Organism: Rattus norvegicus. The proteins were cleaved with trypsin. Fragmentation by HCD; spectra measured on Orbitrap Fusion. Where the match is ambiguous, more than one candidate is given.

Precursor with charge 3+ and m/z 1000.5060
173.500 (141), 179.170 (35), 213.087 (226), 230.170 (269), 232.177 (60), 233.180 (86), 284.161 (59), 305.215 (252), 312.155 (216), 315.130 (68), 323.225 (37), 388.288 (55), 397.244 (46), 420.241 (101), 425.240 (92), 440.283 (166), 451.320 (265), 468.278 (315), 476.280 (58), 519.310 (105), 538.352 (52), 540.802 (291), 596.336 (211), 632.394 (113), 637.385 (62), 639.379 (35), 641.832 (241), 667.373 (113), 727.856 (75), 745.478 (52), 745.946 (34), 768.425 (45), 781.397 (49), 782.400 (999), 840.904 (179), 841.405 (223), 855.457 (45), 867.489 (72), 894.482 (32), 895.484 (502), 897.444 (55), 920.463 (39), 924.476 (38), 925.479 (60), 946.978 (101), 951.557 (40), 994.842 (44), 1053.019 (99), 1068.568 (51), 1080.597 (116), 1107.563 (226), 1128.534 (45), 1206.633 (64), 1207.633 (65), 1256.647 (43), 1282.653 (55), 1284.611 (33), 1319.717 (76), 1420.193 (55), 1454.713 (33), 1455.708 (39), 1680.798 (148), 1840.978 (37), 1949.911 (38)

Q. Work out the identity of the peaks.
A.
* 451.320 = y1 +K[TMTpro]
* 538.352 = y2 +S
* 951.557 = y5 +REQ
* 476.280 = y5²⁺
* 1080.597 = y6 +E
* 540.802 = y6²⁺
* 1282.653 = y8 +SD
* 641.832 = y8²⁺
* 1454.713 = y10 +GD
* 727.856 = y10²⁺
* 1680.798 = y12 +PE
* 840.904 = y12²⁺
* 897.444 = y13²⁺ +L
* 946.978 = y14²⁺ +V
* 1053.019 = y16²⁺ +PD
* 468.278 = b1 +[TMTpro]-Y
* 596.336 = b2 +Q
* 667.373 = b3 +A
* 782.400 = b4 +D
* 895.484 = b5 +I
* 1107.563 = b7 +PD
* 1206.633 = b8 +V
* 1319.717 = b9 +L
* 440.283 = a1
* 639.379 = a3
* 867.489 = a5
* 213.087 = internal-PD
* 312.155 = internal-PDV
* 315.130 = internal-QAD
* 425.240 = internal-IPDV
* 305.215 = cleaved tag
* 841.405 = y12²⁺ M+1
* 1207.633 = b8 M+1
* 1455.708 = y10 M+1

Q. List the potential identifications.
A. [TMTpro]-YQADIPDVLPEGDSDEREQSK[TMTpro] - 99%

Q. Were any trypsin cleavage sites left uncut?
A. 1 missed: after R17.

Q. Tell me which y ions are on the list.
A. y1, y2, y5, y6, y8, y10, y12, y13, y14 and y16.

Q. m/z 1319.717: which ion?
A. The m/z 1319.717 peak is b9, meaning the first 9 residues (YQADIPDVL), charge 1+.

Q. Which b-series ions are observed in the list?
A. b1, b2, b3, b4, b5, b7, b8 and b9.